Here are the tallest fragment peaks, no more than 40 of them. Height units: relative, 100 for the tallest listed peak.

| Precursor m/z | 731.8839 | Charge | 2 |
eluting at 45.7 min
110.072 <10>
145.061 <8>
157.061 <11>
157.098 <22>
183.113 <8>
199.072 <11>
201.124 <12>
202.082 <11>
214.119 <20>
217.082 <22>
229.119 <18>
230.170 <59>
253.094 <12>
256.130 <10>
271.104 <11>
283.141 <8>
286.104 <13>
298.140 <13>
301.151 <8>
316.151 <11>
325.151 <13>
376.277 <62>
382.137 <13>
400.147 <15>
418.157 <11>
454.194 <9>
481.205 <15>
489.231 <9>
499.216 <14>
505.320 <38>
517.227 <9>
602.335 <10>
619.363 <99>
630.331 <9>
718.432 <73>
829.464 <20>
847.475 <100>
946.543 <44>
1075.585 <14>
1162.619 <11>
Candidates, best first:
- VGGSSEVEVNEK(+229.16) - 0.99
Mass error: +1.3 ppm
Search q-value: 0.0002
Protein: Heat shock protein 60A (Hsp60A, O02649)
Ions assigned: 145.061 (GS internal); 157.098 (b2+); 199.072 (SE-H2O internal); 201.124 (EV-CO internal); 202.082 (GGS internal); 214.119 (b3+); 217.082 (SE internal); 229.119 (EV internal); 230.170 (tag ion); 283.141 (b4-H2O+); 298.140 (SEV-H2O internal); 301.151 (b4+); 316.151 (SEV internal); 376.277 (y1+); 489.231 (a6+); 499.216 (b6-H2O+); 505.320 (y2+); 517.227 (b6+); 602.335 (y3-NH3+); 619.363 (y3+); 718.432 (y4+); 829.464 (y5-H2O+); 847.475 (y5+); 946.543 (y6+); 1075.585 (y7+); 1162.619 (y8+)

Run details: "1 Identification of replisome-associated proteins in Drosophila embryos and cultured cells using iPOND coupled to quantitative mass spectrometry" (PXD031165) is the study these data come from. The analysed material came from Drosophila melanogaster. Sample details: extract: iPOND streptavidin pull-down of EdU-labelled nascent chromatin; multiplexed conditions: EdU pulse and thymidine chase replicates. Protein cleavage by trypsin. Fragmentation: HCD.